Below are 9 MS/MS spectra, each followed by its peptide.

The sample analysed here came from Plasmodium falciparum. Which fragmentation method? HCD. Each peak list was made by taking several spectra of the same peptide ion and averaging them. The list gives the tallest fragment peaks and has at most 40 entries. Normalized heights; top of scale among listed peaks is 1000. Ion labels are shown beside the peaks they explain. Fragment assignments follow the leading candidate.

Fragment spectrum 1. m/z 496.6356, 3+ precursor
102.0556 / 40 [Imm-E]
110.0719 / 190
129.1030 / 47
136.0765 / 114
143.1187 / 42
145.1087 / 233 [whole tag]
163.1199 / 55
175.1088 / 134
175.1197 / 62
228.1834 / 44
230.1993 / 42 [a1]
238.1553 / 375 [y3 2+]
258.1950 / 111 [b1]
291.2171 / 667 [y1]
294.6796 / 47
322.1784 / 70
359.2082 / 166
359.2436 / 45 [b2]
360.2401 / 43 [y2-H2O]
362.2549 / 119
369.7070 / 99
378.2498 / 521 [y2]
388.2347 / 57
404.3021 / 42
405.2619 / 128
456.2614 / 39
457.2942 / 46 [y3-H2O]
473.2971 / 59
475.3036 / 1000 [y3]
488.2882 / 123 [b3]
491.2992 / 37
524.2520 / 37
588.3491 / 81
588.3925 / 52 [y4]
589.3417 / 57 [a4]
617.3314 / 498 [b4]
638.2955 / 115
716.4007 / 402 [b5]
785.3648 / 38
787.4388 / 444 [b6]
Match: (itraq4)-ITEEVAIIPSK(itraq4)
Est. probability: 0.99

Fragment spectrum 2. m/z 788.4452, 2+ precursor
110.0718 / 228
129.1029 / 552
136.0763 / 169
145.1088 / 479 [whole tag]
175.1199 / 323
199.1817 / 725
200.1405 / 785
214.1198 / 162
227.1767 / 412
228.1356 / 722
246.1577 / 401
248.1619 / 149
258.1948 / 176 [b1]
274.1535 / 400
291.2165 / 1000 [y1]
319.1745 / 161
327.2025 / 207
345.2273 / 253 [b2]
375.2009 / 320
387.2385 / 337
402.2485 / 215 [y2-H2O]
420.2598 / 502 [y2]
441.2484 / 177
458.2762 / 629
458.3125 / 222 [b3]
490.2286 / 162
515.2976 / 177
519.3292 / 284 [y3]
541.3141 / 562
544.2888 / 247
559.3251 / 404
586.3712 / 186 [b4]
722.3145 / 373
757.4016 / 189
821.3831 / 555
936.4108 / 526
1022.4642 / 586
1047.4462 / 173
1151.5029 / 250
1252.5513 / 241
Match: (itraq4)-LSIQEENVVEK(itraq4)
Est. probability: 0.99

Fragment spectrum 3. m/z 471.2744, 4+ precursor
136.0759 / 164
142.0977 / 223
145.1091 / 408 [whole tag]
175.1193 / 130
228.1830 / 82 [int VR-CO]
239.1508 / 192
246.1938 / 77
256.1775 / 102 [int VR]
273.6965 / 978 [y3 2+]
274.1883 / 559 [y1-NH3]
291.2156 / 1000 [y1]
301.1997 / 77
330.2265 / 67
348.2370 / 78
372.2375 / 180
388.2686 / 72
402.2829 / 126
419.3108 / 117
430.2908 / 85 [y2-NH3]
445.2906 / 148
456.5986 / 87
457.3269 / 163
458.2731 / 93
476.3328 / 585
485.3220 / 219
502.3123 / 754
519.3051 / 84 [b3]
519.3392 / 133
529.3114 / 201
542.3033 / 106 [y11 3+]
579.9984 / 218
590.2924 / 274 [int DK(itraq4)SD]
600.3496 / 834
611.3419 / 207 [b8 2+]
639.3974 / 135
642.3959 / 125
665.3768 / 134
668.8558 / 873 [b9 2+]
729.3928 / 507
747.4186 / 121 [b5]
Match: (itraq4)-LFNLDK(itraq4)SDDVRK(itraq4)
Est. probability: 0.99

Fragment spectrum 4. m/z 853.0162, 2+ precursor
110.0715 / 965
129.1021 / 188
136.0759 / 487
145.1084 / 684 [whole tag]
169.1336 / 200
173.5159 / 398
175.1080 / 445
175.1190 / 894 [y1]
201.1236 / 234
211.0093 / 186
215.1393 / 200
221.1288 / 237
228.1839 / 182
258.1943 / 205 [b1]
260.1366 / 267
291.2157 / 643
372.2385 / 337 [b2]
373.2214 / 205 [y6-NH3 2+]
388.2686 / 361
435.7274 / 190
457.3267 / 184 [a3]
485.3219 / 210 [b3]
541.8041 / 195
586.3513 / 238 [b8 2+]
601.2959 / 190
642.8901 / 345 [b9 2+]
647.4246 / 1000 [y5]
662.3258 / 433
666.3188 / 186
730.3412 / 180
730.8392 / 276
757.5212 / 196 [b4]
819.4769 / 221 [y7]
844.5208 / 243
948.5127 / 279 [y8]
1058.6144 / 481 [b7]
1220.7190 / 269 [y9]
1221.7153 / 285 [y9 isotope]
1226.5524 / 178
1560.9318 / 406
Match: (itraq4)-LNIK(itraq4)EGDLLFVR
Est. probability: 0.99

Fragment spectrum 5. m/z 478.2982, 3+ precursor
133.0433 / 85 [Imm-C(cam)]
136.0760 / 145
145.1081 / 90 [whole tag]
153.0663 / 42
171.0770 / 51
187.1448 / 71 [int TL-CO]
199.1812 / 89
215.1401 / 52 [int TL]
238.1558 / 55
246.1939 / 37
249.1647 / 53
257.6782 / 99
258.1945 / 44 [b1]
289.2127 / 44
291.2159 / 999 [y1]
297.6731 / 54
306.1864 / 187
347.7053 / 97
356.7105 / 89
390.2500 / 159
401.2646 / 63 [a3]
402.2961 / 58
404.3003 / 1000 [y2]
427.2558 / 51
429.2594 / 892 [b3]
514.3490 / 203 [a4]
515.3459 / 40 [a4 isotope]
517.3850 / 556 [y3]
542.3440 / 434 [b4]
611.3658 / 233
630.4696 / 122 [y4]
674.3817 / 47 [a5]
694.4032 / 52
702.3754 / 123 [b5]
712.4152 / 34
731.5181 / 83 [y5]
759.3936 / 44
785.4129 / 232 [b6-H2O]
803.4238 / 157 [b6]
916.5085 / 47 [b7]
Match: (itraq4)-LGNIC(cam)TLLLK(itraq4)
Est. probability: 0.99

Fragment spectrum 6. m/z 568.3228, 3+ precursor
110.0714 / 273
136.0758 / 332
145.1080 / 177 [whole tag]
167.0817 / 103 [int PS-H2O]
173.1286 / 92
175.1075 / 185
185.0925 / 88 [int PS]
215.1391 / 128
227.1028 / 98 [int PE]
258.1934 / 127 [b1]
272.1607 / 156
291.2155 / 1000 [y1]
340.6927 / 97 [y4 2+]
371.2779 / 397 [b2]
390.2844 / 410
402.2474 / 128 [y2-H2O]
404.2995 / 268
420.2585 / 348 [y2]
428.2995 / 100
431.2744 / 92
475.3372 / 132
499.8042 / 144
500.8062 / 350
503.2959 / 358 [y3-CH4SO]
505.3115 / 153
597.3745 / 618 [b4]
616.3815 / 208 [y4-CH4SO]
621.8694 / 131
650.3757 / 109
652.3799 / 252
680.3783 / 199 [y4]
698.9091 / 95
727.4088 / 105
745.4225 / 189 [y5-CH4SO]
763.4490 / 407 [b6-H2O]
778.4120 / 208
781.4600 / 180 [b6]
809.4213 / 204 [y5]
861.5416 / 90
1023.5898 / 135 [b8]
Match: (itraq4)-LLPEPSIEIM(ox)EK(itraq4)
Est. probability: 0.99

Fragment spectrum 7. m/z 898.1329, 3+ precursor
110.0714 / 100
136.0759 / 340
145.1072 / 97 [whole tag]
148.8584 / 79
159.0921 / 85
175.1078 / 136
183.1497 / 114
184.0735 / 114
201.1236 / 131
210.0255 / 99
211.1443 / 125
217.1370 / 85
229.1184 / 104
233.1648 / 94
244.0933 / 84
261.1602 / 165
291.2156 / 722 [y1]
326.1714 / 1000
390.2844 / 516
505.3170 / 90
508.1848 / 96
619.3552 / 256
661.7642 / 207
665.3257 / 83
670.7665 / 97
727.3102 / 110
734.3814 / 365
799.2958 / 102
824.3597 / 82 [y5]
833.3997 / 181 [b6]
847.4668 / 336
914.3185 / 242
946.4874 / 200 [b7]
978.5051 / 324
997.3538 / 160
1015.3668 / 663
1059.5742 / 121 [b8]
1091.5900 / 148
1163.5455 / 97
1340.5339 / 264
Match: (itraq4)-IESETELLIQEVINIEC(cam)EDK(itraq4)
Est. probability: 0.90

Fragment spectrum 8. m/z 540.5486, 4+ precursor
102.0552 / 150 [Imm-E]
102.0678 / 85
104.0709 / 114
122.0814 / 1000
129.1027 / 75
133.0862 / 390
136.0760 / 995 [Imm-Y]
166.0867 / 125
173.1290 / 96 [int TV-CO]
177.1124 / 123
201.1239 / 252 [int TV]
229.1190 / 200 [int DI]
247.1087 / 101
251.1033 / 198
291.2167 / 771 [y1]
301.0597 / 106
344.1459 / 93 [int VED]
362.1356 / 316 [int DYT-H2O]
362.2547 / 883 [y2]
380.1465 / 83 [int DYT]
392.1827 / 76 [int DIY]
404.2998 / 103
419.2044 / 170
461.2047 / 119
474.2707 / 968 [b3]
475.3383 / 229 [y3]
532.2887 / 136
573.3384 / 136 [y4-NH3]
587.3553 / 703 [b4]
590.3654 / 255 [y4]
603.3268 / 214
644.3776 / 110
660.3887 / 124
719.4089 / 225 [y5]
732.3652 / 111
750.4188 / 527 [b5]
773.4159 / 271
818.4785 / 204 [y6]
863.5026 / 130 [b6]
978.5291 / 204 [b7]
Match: (itraq4)-LTDIYIDYTVVEDLAK(itraq4)
Est. probability: 0.99

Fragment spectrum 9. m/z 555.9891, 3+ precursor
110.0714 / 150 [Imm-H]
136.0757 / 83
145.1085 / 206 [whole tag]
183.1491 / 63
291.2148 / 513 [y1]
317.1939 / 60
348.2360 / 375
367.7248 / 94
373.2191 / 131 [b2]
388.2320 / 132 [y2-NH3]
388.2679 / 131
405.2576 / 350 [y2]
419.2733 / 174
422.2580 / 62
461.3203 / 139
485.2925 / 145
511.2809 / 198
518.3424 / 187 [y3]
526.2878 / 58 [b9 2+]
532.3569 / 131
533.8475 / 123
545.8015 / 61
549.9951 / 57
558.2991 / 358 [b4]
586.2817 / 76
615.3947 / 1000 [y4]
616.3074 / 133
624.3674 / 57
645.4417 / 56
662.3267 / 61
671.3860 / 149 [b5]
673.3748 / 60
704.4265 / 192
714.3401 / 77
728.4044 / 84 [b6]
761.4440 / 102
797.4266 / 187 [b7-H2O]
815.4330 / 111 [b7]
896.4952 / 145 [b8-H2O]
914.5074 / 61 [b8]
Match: (itraq4)-LDGQIGSVHPINK(itraq4)
Est. probability: 0.99